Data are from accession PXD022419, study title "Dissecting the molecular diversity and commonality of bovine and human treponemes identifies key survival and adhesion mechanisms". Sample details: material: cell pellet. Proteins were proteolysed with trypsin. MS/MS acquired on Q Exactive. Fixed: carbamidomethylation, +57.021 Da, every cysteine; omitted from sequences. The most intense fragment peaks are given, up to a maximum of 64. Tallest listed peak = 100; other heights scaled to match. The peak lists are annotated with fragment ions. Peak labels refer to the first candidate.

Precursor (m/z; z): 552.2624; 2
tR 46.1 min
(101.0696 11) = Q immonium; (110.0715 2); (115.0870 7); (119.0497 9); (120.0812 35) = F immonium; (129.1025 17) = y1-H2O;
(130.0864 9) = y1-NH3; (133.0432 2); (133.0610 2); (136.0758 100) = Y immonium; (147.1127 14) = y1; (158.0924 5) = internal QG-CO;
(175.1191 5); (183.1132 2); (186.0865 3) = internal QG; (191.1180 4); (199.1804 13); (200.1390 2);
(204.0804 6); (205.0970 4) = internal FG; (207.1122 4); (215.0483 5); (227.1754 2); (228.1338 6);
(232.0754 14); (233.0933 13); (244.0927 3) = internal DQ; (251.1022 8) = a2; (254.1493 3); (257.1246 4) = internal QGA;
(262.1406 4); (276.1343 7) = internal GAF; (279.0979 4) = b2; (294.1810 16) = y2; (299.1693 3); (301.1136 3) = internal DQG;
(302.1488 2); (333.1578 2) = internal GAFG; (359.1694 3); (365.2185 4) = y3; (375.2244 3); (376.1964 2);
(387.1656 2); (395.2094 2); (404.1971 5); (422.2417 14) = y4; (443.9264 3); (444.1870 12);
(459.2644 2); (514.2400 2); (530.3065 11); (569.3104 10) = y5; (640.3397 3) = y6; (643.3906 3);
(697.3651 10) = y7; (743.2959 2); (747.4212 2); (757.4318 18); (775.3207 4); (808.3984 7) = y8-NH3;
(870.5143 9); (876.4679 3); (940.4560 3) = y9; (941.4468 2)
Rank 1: YDQGAFGAFK [99%]
Mods: none | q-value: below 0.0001 | Protein: Uncharacterized protein (TPHV1_30160, A0A0B7GZ68) | Protein positions: 841-850 | Residues whose order the peaks leave open: none
Probably co-isolated: ACINIANLGR/2 at m/z 551.30, with y1 (175.1191); b2 (232.0754); y4 (459.2644); y5 (530.3065); y6 (643.3906); y7 (757.4318); y8 (870.5143)